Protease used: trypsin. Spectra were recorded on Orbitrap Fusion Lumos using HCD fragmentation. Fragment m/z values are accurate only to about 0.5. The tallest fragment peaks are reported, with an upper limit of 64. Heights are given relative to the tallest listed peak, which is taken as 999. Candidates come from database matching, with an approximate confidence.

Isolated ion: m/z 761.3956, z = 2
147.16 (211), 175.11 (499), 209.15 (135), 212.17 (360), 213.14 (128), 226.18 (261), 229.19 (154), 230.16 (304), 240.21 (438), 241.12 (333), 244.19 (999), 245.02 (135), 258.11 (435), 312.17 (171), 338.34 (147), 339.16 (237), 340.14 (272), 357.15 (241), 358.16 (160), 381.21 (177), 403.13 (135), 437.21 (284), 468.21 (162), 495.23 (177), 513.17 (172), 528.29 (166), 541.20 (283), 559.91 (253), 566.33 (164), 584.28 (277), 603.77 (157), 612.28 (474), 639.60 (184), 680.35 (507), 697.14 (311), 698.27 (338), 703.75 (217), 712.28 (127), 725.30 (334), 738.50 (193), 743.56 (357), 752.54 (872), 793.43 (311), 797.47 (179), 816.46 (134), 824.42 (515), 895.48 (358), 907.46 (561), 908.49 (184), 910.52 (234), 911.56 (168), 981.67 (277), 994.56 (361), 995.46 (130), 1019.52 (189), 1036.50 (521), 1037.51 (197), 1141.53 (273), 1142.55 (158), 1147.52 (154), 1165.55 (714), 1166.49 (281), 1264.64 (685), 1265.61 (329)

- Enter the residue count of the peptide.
  Peptide length = 15 residues.

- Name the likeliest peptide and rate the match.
  DSGGSHALVAVFHPK, probability 99%

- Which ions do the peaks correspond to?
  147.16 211 y(1)
175.11 499 a(2)
209.15 135 n/a
212.17 360 n/a
213.14 128 n/a
226.18 261 y(2)-H2O
229.19 154 n/a
230.16 304 n/a
240.21 438 n/a
241.12 333 n/a
244.19 999 y(2)
245.02 135 n/a
258.11 435 n/a
312.17 171 n/a
338.34 147 n/a
339.16 237 n/a
340.14 272 n/a
357.15 241 n/a
358.16 160 n/a
381.21 177 y(3)
403.13 135 n/a
437.21 284 n/a
468.21 162 n/a
495.23 177 n/a
513.17 172 a(6)
528.29 166 y(4)
541.20 283 b(6)
559.91 253 y(10)++
566.33 164 n/a
584.28 277 a(7)
603.77 157 n/a
612.28 474 b(7)
639.60 184 n/a
680.35 507 y(6)-H2O
697.14 311 n/a
698.27 338 y(6)
703.75 217 n/a
712.28 127 n/a
725.30 334 b(8)
738.50 193 n/a
743.56 357 n/a
752.54 872 precursor-H2O++
793.43 311 n/a
797.47 179 y(7)
816.46 134 n/a
824.42 515 b(9)
895.48 358 b(10)
907.46 561 n/a
908.49 184 n/a
910.52 234 y(8)
911.56 168 y(8) iso1
981.67 277 y(9)
994.56 361 b(11)
995.46 130 b(11) iso1
1019.52 189 n/a
1036.50 521 n/a
1037.51 197 n/a
1141.53 273 b(12)
1142.55 158 b(12) iso1
1147.52 154 n/a
1165.55 714 n/a
1166.49 281 n/a
1264.64 685 n/a
1265.61 329 n/a

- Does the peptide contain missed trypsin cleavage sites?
  Missed sites: 0.

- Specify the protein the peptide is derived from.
  Cd155 (Pvr, Q91WP1), residues 69 to 83.

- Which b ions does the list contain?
  b6, b7, b8, b9, b10, b11 and b12.

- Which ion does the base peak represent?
  m/z 244.19 is assigned as y(2), that is, the last 2 residues (PK), charge 1+.